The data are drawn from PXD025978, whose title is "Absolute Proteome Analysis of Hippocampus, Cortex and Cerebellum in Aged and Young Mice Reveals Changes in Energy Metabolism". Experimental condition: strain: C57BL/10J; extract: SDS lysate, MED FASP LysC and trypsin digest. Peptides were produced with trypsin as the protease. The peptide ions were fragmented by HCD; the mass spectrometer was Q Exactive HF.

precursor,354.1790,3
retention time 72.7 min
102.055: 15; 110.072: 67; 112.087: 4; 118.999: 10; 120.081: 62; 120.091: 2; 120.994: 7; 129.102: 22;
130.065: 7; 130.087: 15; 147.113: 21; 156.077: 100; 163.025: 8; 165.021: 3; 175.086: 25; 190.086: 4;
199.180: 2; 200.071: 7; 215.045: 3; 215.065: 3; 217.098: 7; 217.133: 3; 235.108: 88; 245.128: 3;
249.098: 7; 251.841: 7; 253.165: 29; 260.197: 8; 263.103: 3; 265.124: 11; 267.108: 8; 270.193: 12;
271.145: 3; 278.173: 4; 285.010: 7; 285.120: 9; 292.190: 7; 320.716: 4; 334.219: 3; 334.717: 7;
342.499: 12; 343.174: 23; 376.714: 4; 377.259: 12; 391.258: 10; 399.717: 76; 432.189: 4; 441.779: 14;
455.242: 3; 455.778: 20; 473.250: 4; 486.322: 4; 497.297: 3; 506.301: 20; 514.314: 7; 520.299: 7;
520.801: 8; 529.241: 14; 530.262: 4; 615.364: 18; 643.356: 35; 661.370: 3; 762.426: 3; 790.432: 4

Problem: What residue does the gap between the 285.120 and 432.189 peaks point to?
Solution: With a residue mass of 147.068, phenylalanine (F) matches the gap of 147.069.

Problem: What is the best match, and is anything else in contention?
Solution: DFLRPFEH
Estimated probability: 99%
Also possible: -

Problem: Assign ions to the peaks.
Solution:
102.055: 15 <immonium E>; 110.072: 67 <immonium H>; 112.087: 4 <immonium R-NH3>; 118.999: 10 <n/a>; 120.081: 62 <immonium F>; 120.091: 2 <n/a>; 120.994: 7 <n/a>; 129.102: 22 <n/a>;
130.065: 7 <n/a>; 130.087: 15 <n/a>; 147.113: 21 <n/a>; 156.077: 100 <y1>; 163.025: 8 <n/a>; 165.021: 3 <n/a>; 175.086: 25 <n/a>; 190.086: 4 <n/a>;
199.180: 2 <n/a>; 200.071: 7 <n/a>; 215.045: 3 <n/a>; 215.065: 3 <n/a>; 217.098: 7 <n/a>; 217.133: 3 <internal PF-CO>; 235.108: 88 <a2>; 245.128: 3 <internal PF>;
249.098: 7 <n/a>; 251.841: 7 <n/a>; 253.165: 29 <n/a>; 260.197: 8 <n/a>; 263.103: 3 <b2>; 265.124: 11 <y4(2+)>; 267.108: 8 <y2-H2O>; 270.193: 12 <internal LR>;
271.145: 3 <n/a>; 278.173: 4 <n/a>; 285.010: 7 <n/a>; 285.120: 9 <y2>; 292.190: 7 <n/a>; 320.716: 4 <n/a>; 334.219: 3 <n/a>; 334.717: 7 <n/a>;
342.499: 12 <n/a>; 343.174: 23 <y5(2+)>; 376.714: 4 <n/a>; 377.259: 12 <n/a>; 391.258: 10 <n/a>; 399.717: 76 <y6(2+)>; 432.189: 4 <y3>; 441.779: 14 <n/a>;
455.242: 3 <n/a>; 455.778: 20 <n/a>; 473.250: 4 <y7(2+)>; 486.322: 4 <n/a>; 497.297: 3 <n/a>; 506.301: 20 <n/a>; 514.314: 7 <internal FLRP>; 520.299: 7 <n/a>;
520.801: 8 <n/a>; 529.241: 14 <y4>; 530.262: 4 <n/a>; 615.364: 18 <n/a>; 643.356: 35 <n/a>; 661.370: 3 <n/a>; 762.426: 3 <n/a>; 790.432: 4 <n/a>

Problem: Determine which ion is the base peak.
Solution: m/z 156.077 is assigned as y1, that is, the last residue (H), charge 1+.